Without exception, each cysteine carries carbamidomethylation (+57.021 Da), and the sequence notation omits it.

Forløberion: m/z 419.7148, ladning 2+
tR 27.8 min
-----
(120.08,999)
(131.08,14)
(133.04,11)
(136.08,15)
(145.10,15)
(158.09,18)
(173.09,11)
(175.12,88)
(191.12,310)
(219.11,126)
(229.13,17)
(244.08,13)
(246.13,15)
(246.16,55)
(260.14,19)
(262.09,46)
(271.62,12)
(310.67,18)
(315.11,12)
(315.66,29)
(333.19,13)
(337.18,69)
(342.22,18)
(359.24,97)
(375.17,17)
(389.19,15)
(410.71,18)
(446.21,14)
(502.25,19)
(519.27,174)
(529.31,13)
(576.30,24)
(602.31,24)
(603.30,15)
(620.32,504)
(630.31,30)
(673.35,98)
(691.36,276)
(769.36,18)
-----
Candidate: FATCLAR
Confidence: near certain
Alternative assignments: n/a
Mods: only the fixed ones
Elemental formula: C36H59N11O10S
Monoisotopic mass: 837.4167 Da
Precursor error: -2.0 ppm
Share of listed intensity explained: 94%
Order not shown by the fragments: none
Fragment matches: 175.12 [y1]; 246.16 [y2]; 359.24 [y3]; 519.27 [y4]; 260.14 [y4++]; 620.32 [y5]; 310.67 [y5++]; 691.36 [y6]; 219.11 [b2]; 158.09 [y1-NH3]; 229.13 [y2-NH3]; 342.22 [y3-NH3]; 502.25 [y4-NH3]; 602.31 [y5-H2O]; 603.30 [y5-NH3]; 673.35 [y6-H2O]; 337.18 [y6-H2O++]; 191.12 [a2]; 410.71 [precursor-H2O++]; 145.10 [AT-CO internal]; 173.09 [AT internal]; 244.08 [TC-H2O internal]; 262.09 [TC internal]; 375.17 [TCL internal]; 446.21 [ATCL internal]; 120.08 [imm F]; 133.04 [imm C(cam)]

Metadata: Protease for the digest: trypsin. Acquisition: HCD on Orbitrap Exploris 480.